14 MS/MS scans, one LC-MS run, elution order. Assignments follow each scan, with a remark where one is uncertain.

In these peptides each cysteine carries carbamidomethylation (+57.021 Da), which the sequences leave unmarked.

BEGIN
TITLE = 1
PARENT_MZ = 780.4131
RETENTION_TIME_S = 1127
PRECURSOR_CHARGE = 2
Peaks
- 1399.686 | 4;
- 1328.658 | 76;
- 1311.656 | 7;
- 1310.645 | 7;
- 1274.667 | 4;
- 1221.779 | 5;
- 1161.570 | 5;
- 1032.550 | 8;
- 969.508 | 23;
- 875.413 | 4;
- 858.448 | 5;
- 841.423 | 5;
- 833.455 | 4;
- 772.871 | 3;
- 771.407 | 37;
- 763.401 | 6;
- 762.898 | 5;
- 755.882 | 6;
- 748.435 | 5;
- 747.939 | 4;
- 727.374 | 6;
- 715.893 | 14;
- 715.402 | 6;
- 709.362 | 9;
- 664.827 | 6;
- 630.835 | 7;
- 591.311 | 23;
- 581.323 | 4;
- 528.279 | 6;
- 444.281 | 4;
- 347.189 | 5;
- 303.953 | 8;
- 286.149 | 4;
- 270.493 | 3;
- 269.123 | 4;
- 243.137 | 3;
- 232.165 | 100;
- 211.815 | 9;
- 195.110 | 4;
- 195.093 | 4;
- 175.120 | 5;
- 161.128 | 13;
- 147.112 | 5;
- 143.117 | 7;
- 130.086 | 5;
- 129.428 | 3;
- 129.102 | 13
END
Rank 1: no confident match

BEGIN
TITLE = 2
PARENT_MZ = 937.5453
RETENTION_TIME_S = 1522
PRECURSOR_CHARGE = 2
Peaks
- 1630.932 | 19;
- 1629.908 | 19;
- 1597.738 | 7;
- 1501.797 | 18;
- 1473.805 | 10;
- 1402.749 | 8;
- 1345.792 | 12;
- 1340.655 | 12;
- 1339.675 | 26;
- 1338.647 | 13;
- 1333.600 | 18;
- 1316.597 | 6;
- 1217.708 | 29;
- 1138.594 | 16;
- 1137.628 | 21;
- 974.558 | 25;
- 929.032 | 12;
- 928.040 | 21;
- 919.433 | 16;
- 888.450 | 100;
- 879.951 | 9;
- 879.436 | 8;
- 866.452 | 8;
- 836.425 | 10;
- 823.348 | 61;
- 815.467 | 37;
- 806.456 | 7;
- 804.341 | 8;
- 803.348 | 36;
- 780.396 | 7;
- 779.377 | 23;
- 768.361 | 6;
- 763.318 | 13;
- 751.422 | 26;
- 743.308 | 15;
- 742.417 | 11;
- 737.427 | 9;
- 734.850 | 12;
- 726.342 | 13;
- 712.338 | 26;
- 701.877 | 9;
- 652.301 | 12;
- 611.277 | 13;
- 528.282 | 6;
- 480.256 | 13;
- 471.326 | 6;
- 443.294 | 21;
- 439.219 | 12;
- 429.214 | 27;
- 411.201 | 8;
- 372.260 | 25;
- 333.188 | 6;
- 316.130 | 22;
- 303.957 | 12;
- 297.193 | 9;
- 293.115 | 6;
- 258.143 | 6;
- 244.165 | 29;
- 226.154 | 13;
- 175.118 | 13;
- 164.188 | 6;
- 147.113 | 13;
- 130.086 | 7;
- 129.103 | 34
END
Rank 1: EWLVKPIRDQHVKPK as its M+1 isotope (0.99)
Order not fixed by the main ion series: E1-W2, P6-D9, Q10-H11
Assigned peaks: [(147.11, "y1 +K"), (244.17, "y2 +P"), (372.26, "y3 +K"), (471.33, "y4 +V"), (1217.71, "y10"), (1345.79, "y11 +K"), (316.13, "b2 +EW"), (429.21, "b3 +L"), (528.28, "b4 +V"), (1137.63, "b9"), (1402.75, "b11 +QH"), (701.88, "b11++"), (751.42, "b12++ +V"), (1629.91, "b13 +K"), (815.47, "b13++"), (129.10, "y1-H2O"), (130.09, "y1-NH3"), (226.15, "y2-H2O"), (411.20, "b3-H2O"), (742.42, "b12-H2O++"), (806.46, "b13-H2O++"), (928.04, "precursor-H2O++")]

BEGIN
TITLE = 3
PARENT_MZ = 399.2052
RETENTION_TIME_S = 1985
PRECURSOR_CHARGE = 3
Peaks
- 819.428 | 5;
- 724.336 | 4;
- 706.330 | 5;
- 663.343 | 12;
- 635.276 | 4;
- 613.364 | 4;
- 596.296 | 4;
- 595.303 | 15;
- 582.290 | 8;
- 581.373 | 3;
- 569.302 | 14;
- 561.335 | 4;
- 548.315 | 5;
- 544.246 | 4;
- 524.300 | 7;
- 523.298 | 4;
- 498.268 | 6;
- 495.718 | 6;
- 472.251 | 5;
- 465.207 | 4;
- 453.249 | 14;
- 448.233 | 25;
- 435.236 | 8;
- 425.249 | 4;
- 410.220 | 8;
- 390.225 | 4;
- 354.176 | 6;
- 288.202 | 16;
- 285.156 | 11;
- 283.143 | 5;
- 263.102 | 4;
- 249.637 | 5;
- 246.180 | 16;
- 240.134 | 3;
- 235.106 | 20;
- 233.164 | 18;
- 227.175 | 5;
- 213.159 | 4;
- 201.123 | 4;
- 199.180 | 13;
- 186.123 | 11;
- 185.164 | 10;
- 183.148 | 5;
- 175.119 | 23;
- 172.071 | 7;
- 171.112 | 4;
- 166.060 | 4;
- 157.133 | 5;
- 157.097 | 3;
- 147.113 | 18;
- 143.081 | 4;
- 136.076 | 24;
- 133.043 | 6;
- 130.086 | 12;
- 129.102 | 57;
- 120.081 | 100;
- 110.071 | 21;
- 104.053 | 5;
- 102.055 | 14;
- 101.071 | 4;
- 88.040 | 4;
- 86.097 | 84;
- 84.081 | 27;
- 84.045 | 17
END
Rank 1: EGGKVEFCIR as its M+1 isotope (0.99)
Order not fixed by the main ion series: E1-E6
Assigned peaks: [(175.12, "y1 +R"), (288.20, "y2 +I"), (448.23, "y3 +C"), (595.30, "y4 +F"), (706.33, "y5-H2O"), (354.18, "b4-H2O"), (453.25, "b5-H2O"), (582.29, "b6-H2O"), (102.06, "a1"), (84.05, "imm. E-H2O"), (84.08, "imm. K-NH3"), (86.10, "imm. L/I"), (120.08, "imm. F"), (133.04, "imm. C(cam)")]

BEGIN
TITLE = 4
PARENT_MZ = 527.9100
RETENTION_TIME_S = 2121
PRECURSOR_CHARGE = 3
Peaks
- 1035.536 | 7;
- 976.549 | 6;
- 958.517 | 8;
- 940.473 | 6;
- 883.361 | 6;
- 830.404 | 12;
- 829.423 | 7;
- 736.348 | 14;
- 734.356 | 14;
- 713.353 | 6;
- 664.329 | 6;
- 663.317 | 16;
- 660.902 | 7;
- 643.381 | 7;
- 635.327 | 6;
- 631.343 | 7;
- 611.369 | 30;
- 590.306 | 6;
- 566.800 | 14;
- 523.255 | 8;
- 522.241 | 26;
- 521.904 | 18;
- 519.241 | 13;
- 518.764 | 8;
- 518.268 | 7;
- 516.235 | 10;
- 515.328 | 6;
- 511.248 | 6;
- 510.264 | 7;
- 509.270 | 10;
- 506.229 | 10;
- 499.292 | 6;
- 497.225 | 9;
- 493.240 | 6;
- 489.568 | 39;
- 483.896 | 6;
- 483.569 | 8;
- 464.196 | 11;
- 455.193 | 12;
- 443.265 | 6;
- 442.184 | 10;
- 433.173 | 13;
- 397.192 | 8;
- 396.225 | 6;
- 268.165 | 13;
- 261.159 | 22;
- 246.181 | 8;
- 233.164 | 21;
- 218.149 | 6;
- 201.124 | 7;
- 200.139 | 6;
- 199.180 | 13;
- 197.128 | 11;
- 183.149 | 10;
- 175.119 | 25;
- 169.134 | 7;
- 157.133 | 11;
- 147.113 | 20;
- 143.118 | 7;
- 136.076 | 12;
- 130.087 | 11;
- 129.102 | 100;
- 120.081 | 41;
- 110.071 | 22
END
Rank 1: DGEEIDKNQINIR plus a calcium ion in place of two protons (+37.947 Da), site not determined (0.40)
Assigned peaks: [(175.12, "y1 +R"), (515.33, "y4 +INI"), (643.38, "y5 +Q"), (443.27, "y7++ +KN"), (489.57, "y12+++"), (511.25, "y8-NH3++"), (521.90, "precursor-H2O+++"), (522.24, "precursor-NH3+++")]

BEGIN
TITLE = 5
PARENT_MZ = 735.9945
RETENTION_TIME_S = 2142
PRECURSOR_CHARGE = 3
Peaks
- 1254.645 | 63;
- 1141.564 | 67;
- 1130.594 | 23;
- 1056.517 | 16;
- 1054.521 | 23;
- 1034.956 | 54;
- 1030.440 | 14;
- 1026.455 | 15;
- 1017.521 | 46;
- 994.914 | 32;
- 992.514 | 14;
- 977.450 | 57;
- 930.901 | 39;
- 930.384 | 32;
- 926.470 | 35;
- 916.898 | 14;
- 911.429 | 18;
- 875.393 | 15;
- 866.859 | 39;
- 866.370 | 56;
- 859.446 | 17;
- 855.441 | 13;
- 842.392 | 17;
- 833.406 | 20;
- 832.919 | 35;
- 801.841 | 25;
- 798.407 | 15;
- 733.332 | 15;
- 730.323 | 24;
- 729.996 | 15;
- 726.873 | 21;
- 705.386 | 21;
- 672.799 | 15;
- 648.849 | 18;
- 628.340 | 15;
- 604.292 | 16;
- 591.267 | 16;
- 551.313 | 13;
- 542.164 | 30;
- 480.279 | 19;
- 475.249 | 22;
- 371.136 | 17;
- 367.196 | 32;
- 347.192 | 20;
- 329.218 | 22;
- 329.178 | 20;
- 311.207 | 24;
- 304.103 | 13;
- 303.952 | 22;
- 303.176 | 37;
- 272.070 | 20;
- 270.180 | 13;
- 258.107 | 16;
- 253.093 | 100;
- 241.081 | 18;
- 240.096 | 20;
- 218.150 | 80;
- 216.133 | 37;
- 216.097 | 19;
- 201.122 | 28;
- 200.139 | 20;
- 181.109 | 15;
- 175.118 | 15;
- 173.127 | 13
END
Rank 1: unassigned

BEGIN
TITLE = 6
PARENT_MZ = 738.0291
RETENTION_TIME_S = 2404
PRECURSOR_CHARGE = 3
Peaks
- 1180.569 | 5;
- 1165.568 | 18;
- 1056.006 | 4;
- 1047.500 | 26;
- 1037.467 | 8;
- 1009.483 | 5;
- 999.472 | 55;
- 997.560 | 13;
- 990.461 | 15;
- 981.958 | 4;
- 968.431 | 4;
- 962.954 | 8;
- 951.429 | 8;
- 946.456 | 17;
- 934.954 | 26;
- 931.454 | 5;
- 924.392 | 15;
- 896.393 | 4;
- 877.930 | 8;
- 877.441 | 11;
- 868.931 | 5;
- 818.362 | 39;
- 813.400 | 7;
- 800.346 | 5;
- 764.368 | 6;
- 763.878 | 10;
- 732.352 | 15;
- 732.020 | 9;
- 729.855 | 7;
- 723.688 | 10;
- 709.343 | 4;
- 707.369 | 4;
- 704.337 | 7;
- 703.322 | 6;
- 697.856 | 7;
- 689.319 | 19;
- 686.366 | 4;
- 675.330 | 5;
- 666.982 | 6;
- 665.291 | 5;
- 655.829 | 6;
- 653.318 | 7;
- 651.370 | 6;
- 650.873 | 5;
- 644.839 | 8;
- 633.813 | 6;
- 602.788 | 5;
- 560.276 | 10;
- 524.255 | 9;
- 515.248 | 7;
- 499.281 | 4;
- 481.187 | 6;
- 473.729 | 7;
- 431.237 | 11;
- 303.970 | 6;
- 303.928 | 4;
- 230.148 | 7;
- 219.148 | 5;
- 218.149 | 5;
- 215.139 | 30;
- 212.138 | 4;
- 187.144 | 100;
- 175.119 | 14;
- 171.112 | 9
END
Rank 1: TLEDQVSELKTKEEEQQR, carrying a sodium ion in place of a proton (+21.982 Da) at an undetermined site (0.90)
Assigned peaks: [(175.12, "y1 +R"), (431.24, "y3 +QQ"), (560.28, "y4 +E"), (689.32, "y5 +E"), (818.36, "y6 +E"), (946.46, "y7 +K"), (473.73, "y7++"), (1047.50, "y8 +T"), (524.26, "y8++"), (644.84, "y10++ +LK"), (763.88, "y12++ +SE[Cation:Na]"), (813.40, "y13++ +V"), (877.44, "y14++ +Q"), (934.95, "y15++ +D"), (999.47, "y16++ +E"), (1056.01, "y17++ +L"), (215.14, "b2 +TL"), (924.39, "b8"), (1037.47, "b9 +L"), (1165.57, "b10 +K"), (633.81, "b11++ +T"), (697.86, "b12++ +K"), (800.35, "y6-H2O"), (515.25, "y8-H2O++"), (868.93, "y14-NH3++"), (990.46, "y16-H2O++"), (187.14, "a2"), (896.39, "a8"), (1009.48, "a9"), (732.02, "precursor-H2O+++"), (732.35, "precursor-NH3+++"), (212.14, "internal-KT-H2O"), (230.15, "internal-KT")]

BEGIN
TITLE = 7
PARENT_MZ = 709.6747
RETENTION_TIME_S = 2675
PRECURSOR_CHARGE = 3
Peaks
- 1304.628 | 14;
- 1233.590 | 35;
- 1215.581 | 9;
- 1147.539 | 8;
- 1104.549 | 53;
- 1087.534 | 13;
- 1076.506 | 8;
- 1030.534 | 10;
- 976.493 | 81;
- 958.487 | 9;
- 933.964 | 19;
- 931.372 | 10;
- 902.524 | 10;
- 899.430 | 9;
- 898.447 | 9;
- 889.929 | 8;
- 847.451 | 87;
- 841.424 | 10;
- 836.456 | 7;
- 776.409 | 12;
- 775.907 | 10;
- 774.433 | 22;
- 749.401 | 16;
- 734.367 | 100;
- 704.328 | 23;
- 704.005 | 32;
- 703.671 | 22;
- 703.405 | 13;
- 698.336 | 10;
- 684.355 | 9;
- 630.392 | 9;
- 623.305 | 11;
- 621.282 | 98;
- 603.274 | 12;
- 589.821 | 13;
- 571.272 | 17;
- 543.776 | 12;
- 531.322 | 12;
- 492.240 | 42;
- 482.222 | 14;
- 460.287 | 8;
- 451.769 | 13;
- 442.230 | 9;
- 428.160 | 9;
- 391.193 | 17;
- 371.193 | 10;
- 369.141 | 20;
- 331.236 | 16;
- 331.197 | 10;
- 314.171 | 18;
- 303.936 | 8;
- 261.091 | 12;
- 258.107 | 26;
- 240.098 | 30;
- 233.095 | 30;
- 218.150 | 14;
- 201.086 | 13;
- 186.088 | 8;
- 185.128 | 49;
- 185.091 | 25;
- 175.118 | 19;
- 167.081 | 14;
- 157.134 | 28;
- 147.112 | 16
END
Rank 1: FTEGLRNEEATEGTMATLR as its M+1 isotope (0.55)
Assigned peaks: [(175.12, "y1 +R"), (460.29, "y4 +ATL"), (749.40, "y7 +GTM"), (1076.51, "b9"), (1147.54, "b10 +A"), (703.67, "precursor-NH3+++"), (704.01, "precursor-NH3+++ isotope")]

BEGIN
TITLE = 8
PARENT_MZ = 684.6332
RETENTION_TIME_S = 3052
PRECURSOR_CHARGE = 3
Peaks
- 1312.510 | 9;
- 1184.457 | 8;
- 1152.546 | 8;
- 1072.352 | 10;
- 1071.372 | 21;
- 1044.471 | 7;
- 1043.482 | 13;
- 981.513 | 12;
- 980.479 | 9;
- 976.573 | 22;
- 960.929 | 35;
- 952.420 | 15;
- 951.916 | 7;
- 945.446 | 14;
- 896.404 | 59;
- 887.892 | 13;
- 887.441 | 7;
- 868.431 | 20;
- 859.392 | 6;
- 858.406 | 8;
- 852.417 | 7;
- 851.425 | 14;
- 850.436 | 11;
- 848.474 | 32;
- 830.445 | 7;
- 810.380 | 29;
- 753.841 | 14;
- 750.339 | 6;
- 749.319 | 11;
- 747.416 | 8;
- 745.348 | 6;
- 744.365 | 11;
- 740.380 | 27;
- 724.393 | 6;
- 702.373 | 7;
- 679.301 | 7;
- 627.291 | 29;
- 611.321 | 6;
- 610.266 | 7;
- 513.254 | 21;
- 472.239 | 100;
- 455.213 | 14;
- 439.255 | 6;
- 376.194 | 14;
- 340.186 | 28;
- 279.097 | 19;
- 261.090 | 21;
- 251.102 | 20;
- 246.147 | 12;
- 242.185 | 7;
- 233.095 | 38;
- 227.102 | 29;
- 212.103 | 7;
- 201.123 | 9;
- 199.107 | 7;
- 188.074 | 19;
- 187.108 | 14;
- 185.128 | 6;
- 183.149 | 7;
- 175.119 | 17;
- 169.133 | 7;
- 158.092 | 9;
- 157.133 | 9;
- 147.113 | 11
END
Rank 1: MEGDLNEMEIQLNHSNR + a sodium ion in place of a proton (+21.982 Da) (site open) (0.90)
Assigned peaks: [(175.12, "y1 +R"), (376.19, "y3 +SN"), (513.25, "y4 +H"), (627.29, "y5 +N"), (740.38, "y6 +L"), (868.43, "y7 +Q"), (981.51, "y8 +I"), (753.84, "y12++"), (810.38, "y13++ +L"), (896.40, "y15++ +GD"), (960.93, "y16++ +E"), (261.09, "b2 +ME"), (1071.37, "b9"), (1184.46, "b10 +I"), (1312.51, "b11 +Q"), (158.09, "y1-NH3"), (610.27, "y5-NH3"), (850.44, "y7-H2O"), (887.89, "y15-NH3++"), (951.92, "y16-H2O++"), (952.42, "y16-NH3++"), (233.10, "a2")]

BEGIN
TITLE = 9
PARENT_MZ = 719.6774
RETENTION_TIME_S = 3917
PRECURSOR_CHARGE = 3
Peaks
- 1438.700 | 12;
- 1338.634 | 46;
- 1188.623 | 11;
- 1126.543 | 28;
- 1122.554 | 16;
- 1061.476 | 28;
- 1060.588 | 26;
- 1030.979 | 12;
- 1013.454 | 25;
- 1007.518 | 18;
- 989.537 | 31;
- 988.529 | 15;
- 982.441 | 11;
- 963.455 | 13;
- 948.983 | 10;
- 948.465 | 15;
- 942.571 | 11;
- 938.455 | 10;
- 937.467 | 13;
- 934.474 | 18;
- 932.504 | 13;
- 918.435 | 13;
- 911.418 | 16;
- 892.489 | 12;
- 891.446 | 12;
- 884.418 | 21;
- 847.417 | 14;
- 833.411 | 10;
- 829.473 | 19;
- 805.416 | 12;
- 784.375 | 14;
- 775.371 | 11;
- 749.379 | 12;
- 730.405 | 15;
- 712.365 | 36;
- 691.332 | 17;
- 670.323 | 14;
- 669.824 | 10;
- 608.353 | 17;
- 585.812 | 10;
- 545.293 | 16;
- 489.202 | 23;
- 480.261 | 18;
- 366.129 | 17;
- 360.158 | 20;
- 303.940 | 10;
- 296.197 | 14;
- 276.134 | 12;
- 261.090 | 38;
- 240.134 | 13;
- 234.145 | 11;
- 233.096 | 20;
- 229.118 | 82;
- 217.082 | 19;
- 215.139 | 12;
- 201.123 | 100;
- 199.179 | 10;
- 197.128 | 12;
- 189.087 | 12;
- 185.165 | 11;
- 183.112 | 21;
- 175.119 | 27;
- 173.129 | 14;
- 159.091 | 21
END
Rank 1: VEMEVEVSEDDANVKWFK as its M+3 isotope (0.99)
Order not fixed by the main ion series: V1-E2, V5-V7, S8-E9, A12-V14, W16-K18
Assigned peaks: [(480.26, "y3 +WFK"), (608.35, "y4 +K"), (892.49, "y7 +ANV"), (1007.52, "y8 +D"), (1122.55, "y9 +D"), (1338.63, "y11 +SE"), (669.82, "y11++"), (833.41, "y14++ +VEV"), (963.46, "y16++ +ME"), (229.12, "b2 +VE"), (360.16, "b3 +M"), (489.20, "b4 +E"), (775.37, "y13-NH3++"), (201.12, "a2"), (159.09, "imm. W"), (670.32, "y11++ isotope")]

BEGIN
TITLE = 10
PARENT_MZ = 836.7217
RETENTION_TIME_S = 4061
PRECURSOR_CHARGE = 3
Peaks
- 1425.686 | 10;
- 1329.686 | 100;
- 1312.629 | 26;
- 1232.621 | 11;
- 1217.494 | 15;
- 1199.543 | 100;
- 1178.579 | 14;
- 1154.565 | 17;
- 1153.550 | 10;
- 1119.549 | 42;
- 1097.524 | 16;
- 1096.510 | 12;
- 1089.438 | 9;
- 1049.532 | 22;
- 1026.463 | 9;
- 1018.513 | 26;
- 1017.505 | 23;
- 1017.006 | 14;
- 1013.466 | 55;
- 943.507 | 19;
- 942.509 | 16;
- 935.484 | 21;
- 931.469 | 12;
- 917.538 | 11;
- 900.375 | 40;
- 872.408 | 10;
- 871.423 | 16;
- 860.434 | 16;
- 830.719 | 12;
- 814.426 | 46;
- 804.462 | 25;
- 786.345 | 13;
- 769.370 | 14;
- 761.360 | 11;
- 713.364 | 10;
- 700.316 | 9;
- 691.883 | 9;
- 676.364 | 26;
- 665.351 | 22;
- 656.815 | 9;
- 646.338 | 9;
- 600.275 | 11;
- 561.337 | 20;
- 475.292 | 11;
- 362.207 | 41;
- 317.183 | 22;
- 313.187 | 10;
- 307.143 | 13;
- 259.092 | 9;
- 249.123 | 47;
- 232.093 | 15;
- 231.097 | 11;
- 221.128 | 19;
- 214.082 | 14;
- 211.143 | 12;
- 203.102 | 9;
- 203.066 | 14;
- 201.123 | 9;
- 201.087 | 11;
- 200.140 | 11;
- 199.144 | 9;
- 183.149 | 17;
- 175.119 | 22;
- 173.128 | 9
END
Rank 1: SDSGEYELSVQIENMKDTATIR with a sodium ion in place of a proton (+21.982 Da); the site is not settled (0.90)
Assigned peaks: [(175.12, "y1 +R"), (561.34, "y5"), (676.36, "y6 +D"), (804.46, "y7 +K"), (935.48, "y8 +M"), (1049.53, "y9 +N"), (1178.58, "y10 +E"), (646.34, "y11++ +I"), (1017.01, "y17++"), (1153.55, "y20++ +SGE"), (769.37, "y20+++"), (203.07, "b2 +SD"), (1089.44, "b10"), (1217.49, "b11 +Q"), (830.72, "precursor-H2O+++"), (1017.51, "y17++ isotope")]

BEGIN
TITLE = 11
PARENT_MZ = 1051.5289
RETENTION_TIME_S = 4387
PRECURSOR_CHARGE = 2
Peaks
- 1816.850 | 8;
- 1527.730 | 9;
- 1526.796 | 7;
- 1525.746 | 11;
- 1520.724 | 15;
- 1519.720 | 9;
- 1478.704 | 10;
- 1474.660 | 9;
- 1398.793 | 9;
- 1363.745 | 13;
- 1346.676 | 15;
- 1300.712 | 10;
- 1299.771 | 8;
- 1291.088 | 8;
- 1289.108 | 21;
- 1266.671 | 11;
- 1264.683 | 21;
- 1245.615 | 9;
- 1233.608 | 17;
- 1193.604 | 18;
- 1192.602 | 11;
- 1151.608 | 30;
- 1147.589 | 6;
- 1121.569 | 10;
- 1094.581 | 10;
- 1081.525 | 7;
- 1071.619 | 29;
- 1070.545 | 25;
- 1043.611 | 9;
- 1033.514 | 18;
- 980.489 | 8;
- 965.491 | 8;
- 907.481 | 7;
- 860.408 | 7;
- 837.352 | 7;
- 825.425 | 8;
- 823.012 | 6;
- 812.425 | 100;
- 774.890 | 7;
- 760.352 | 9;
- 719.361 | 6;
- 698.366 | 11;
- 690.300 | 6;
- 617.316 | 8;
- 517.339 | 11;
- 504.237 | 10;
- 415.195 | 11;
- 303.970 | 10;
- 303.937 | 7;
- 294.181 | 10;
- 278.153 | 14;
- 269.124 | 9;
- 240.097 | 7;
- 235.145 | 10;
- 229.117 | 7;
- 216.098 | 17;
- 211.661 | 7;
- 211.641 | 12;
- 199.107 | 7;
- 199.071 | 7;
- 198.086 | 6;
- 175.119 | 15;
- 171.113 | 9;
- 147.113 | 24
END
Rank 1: YTEQSEVIGNFTSQLSAVK as its M+1 isotope (0.90)
Order not fixed by the main ion series: Y1-E6, N10-Q14, L15-V18
Assigned peaks: [(147.11, "y1 +K"), (517.34, "y5"), (1094.58, "y10"), (1151.61, "y11 +G"), (1264.68, "y12 +I"), (1363.75, "y13 +V"), (837.35, "b7")]

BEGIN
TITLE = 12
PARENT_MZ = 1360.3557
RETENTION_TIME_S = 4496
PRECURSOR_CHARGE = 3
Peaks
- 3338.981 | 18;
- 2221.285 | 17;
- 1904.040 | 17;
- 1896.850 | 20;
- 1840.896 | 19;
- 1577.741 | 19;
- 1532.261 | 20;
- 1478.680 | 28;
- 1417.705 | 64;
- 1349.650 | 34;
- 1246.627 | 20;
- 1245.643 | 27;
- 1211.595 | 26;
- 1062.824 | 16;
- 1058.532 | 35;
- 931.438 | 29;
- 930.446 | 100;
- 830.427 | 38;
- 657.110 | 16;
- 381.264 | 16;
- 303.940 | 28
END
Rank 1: SKESADLVWTKPLSDGGSPILGYVVEYQKPGTAQWDR as its M+1 isotope (0.50) / SKESADLVWTKPLSDGGSPILGYVVEYQ[Deamidated]KPGTAQWDR (0.10)
Assigned peaks (top candidate): [(930.45, "y8"), (1058.53, "y9 +K"), (1349.65, "y11 +YQ"), (1478.68, "y12 +E"), (1577.74, "y13 +V"), (830.43, "b8"), (1245.64, "b11 +WTK"), (1840.90, "b18-H2O")]

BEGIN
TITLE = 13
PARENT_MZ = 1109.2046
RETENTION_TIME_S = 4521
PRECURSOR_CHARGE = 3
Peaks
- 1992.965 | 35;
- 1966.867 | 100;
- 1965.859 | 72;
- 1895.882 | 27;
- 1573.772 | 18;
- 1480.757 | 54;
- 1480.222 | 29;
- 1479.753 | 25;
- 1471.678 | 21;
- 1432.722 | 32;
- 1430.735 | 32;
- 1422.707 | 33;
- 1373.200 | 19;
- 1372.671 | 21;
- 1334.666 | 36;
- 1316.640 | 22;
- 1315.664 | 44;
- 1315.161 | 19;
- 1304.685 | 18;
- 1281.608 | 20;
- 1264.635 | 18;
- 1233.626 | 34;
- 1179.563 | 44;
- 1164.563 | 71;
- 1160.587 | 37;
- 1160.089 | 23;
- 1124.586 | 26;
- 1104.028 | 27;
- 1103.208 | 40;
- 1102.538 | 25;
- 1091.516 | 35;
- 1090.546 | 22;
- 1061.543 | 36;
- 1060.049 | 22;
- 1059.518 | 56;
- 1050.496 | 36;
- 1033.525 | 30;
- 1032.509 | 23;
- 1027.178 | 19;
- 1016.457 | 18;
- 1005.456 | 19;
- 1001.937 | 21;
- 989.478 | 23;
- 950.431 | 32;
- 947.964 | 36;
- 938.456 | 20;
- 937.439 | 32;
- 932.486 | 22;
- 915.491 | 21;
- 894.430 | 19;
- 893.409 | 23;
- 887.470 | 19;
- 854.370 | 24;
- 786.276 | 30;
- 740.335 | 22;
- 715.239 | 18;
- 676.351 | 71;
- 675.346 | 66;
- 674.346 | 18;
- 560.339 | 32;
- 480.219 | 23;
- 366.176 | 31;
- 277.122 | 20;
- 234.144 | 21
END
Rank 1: LDHNTN[Deamidated]YFAEAFEHNGRPYSLLVYIPSR as its M+1 isotope (0.70) / LDHN[Deamidated]TNYFAEAFEHNGRPYSLLVYIPSR as its M+1 isotope (0.10) / LDHNTNYFAEAFEHNGRPYSLLVYIPSR as its M+2 isotope (0.05)
Assigned peaks (top candidate): [(1060.05, "y18++"), (1124.59, "y19++ +E"), (1160.09, "y20++ +A"), (1233.63, "y21++ +F"), (1315.16, "y22++ +Y"), (1372.67, "y23++ +N[Deamidated]"), (1480.22, "y25++ +NT"), (366.18, "b3 +LDH"), (480.22, "b4 +N"), (1103.21, "precursor-NH3+++"), (1160.59, "y20++ isotope"), (1315.66, "y22++ isotope")]

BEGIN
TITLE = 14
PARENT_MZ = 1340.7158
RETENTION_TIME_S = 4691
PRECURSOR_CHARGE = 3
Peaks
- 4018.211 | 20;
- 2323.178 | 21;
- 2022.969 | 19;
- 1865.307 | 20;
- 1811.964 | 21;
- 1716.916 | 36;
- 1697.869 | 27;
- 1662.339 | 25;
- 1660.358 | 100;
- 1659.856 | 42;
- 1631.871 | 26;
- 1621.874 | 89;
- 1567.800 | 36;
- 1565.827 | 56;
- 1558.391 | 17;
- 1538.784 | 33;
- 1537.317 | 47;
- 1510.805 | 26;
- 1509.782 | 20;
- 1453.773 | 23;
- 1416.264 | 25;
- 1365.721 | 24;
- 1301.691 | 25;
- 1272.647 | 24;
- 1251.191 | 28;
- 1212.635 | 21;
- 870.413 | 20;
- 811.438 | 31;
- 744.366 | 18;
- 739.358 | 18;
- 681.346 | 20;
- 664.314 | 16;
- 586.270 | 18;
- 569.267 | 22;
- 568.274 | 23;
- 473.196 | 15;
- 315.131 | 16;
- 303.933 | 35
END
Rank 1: IAAENSIGMGPFVETPNALVIRDPITVPERPEDLEVK as its M+3 isotope (0.60)
Assigned peaks: [(1621.87, "y14"), (811.44, "y14++"), (1365.72, "y24++"), (1537.32, "y27++ +PFV"), (1565.83, "y28++ +G"), (1659.86, "y30++ +GM"), (681.35, "b7-H2O"), (739.36, "b8-NH3"), (1660.36, "y30++ isotope")]

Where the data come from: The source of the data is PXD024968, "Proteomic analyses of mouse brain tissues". Organism of origin: Mus musculus. The study examines brain proteome changes in a creatine transporter (Slc6a8) knockout mouse model of creatine transporter deficiency and the effect of intranasal dodecyl creatine ester treatment. Label-free proteomics was done on cortex, hippocampus, cerebellum, brain stem and muscle from wild-type, vehicle-treated knockout and treated knockout mice (8 per group). This run set holds vehicle-treated knockout and wild-type mice. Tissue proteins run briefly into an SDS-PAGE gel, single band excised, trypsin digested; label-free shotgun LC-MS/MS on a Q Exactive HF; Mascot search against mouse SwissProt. Digested with trypsin. Note that the data were acquired on Q Exactive HF with HCD fragmentation.